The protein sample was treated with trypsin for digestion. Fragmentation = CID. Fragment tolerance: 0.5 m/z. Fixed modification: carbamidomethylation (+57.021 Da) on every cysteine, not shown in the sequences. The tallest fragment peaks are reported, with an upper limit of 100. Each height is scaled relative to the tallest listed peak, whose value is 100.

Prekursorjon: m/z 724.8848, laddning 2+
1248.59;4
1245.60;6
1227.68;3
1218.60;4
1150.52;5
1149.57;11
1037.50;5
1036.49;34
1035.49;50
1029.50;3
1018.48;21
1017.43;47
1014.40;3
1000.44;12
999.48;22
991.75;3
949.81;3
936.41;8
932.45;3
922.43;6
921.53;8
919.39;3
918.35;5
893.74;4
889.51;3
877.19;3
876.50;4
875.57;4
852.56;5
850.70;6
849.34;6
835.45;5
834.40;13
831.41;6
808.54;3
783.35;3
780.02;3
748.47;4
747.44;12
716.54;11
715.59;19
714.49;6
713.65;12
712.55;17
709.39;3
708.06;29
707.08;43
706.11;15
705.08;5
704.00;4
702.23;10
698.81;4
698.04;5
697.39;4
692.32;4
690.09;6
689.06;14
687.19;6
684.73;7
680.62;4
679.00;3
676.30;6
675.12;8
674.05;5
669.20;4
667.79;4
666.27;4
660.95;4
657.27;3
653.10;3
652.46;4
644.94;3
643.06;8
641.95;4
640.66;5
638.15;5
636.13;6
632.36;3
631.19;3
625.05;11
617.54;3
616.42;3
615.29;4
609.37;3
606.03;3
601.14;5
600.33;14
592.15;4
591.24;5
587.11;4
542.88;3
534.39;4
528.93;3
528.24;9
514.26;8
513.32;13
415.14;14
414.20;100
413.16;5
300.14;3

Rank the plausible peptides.
AEVLDSSFSVPIGK
Est. probability: 99%

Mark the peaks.
| m/z | ion |
|---|---|
| 414.20 | y_4 |
| 1035.49 | b_10 |
| 1017.43 | b_10-H2O |
| 1036.49 | y_10 |
| 415.14 | y_4 isotope |
| 600.33 | y_6 |
| 513.32 | y_5 |
| 834.40 | y_8 |
| 747.44 | y_7 |
| 1149.57 | y_11 |
| 625.05 | y_12 2+ |
| 702.23 | b_7 |
| 528.24 | b_5 |
| 921.53 | y_9 |
| 936.41 | b_9 |
| 849.34 | b_8 |
| 831.41 | b_8-H2O |
| 922.43 | y_9 isotope |
| 1245.60 | b_12 |
| 835.45 | y_8 isotope |
| 601.14 | y_6 isotope |
| 413.16 | b_4 |
| 918.35 | b_9-H2O |
| 1150.52 | y_11 isotope |
| 1037.50 | y_10 isotope |
| 615.29 | b_6 |
| 748.47 | y_7 isotope |
| 1248.59 | y_12 |
| 1227.68 | b_12-H2O |
| 919.39 | b_9-H2O isotope |

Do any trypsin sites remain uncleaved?
Missed sites: 0.

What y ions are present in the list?
y4, y5, y6, y7, y8, y9, y10, y11 and y12.